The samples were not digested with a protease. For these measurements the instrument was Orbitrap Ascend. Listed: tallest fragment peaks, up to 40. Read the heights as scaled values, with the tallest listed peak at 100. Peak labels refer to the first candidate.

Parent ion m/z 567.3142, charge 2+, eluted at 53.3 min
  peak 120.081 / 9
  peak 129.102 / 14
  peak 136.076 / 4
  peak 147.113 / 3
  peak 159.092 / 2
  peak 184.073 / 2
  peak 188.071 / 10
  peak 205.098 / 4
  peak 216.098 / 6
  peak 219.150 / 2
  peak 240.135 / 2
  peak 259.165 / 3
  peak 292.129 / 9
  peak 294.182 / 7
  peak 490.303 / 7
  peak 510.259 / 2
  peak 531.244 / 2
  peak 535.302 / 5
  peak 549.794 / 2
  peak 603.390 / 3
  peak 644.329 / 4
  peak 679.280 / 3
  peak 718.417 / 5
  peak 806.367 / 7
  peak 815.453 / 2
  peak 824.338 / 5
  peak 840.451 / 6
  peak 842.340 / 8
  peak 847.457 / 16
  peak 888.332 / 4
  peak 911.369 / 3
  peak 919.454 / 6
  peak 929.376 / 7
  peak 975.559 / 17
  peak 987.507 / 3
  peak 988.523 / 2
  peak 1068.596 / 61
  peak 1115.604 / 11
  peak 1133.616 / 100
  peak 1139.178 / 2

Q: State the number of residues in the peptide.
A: Length: 10 residues.

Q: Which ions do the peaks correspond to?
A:
147.113 y1 +K
294.182 y2 +F
490.303 y4 +PV
603.390 y5 +I
718.417 y6 +D
847.457 y7 +E
975.559 y8 +K
531.244 b5
644.329 b6 +I
840.451 b8 +PV
987.507 b9 +F
129.102 y1-H2O
120.081 imm. F

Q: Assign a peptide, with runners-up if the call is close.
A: GTKEDIPVFK
Match confidence: 99%

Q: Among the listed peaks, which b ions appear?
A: b5, b6, b8 and b9.

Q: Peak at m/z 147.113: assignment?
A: The ion y1 gives the peak at m/z 147.113; it corresponds to the last residue (K), charge 1+.